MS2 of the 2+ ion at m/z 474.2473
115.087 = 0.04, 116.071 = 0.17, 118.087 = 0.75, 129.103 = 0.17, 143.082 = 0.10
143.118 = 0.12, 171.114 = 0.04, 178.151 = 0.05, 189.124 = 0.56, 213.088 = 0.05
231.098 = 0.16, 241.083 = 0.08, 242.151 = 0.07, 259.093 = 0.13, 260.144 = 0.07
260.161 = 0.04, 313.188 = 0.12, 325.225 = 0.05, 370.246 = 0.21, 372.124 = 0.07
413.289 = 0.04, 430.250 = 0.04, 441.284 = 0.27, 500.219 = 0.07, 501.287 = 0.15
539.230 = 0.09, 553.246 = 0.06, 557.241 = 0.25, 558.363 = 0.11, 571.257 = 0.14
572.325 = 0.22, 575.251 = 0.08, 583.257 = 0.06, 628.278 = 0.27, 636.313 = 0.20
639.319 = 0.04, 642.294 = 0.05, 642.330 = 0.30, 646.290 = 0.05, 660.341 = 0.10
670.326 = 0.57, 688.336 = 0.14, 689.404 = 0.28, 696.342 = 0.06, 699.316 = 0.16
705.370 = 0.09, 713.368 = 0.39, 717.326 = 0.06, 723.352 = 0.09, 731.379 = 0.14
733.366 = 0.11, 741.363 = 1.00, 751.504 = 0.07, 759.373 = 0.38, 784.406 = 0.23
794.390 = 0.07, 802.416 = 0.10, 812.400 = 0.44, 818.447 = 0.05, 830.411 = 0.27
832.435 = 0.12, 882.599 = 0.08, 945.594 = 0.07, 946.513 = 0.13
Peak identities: b7-H2O (741.363) | y1 (118.087) | b6-H2O (670.326) | y2 (189.124) | b8-H2O (812.400) | b7 (759.373) | y7 (689.404) | b8 (830.411) | b5-H2O (557.241) | int KGIA (370.246) | a2 (231.098) | b6 (688.336) | a7 (731.379) | b2 (259.093) | int GIAA (313.188) | y6 (558.363) | int AA (143.082) | a8 (802.416) | a6 (660.341) | b5 (575.251) | b2-H2O (241.083) | y3-H2O (242.151) | int MK (260.144) | b4-H2O (500.219) | b3-H2O (372.124) | y8 (818.447) | y3 (260.161) | y2-H2O (171.114) | int AA-CO (115.087) | int MKGI (430.250)
Candidate: EEMKGIAAV (0.99)
Mass error: +0.7 ppm; Bonds covered: 7 of 8; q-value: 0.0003; Measured neutral mass: 946.480 Da; Order not fixed by the main ion series: K4-G5

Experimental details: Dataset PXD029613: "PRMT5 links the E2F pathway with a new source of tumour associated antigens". Sample: Homo sapiens. Sample conditions: strain: HCT116; material: colon cancer cells. No protease digestion was performed before the peptides were measured. Run on Orbitrap Fusion Lumos.